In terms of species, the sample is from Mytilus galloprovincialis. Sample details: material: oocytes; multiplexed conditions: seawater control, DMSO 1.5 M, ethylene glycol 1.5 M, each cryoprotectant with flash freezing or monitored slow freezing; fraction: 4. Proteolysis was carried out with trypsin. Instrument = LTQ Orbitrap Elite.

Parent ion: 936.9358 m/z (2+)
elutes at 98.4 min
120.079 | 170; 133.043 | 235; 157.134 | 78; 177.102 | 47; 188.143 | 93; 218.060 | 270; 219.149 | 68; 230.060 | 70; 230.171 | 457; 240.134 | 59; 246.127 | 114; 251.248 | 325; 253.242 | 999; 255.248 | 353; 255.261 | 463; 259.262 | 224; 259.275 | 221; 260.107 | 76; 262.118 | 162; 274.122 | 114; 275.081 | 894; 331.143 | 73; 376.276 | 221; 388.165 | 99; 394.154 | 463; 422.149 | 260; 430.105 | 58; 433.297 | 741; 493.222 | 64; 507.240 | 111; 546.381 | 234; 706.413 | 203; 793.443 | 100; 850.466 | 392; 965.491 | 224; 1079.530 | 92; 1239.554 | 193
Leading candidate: IC(+57.02)GGFVC(+57.02)NDGSC(+57.02)IGK(+229.16), probability 99%
Modified residues: carbamidomethylation on C2, carbamidomethylation on C7, carbamidomethylation on C12 and a TMT 6/10/11-plex tag on K15; Elemental formula: C74[13C]4H126N21[15N]O25S3; Mass error: +2.1 ppm; Cleavages seen: 12 of 14; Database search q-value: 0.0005; Neutral mass: 1871.857 Da
Marked peaks:
ion	m/z
y(1)	376.28
y(2)	433.30
y(3)	546.38
y(4)	706.41
y(5)	793.44
y(6)	850.47
y(7)	965.49
y(8)	1079.53
y(9)	1239.55
b(2)	274.12
b(3)	331.14
b(4)	388.17
a(2)	246.13
int GGF	262.12
int C(+57.02)GG	275.08
int C(+57.02)GGF	422.15
immonium F	120.08
immonium C(cam)	133.04
tag ion	230.17